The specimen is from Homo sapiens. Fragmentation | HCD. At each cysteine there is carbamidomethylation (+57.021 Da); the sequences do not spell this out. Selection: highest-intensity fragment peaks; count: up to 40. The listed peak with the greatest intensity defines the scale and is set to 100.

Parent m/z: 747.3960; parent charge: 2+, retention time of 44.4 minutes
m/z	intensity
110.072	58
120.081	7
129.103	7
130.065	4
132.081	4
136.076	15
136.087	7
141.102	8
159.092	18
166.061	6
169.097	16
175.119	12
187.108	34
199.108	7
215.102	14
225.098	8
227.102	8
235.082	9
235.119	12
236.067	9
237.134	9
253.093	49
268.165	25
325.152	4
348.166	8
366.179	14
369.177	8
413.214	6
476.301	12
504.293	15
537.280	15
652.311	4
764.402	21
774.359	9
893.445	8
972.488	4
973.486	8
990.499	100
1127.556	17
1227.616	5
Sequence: PAVVHPELNGAAYR
Match confidence: 0.99
Competing matches: nothing close
Mods: none
Formula: C67H104N20O19
Intensity explained: 60%
Bonds covered: 8 of 13
Protein match: C-terminal-binding protein 1 (CTBP1, Q13363)
Taxon: Homo sapiens
Peak assignments: 110.072 = immonium H, 136.076 = immonium Y, 141.102 = a2, 169.097 = b2, 175.119 = y1, 199.108 = internal-PE-CO, 227.102 = internal-PE, 235.119 = internal-HP, 237.134 = internal-VH, 268.165 = b3, 476.301 = a5, 504.293 = b5, 537.280 = y5, 764.402 = y7, 893.445 = y8, 972.488 = y9-H2O, 990.499 = y9, 1127.556 = y10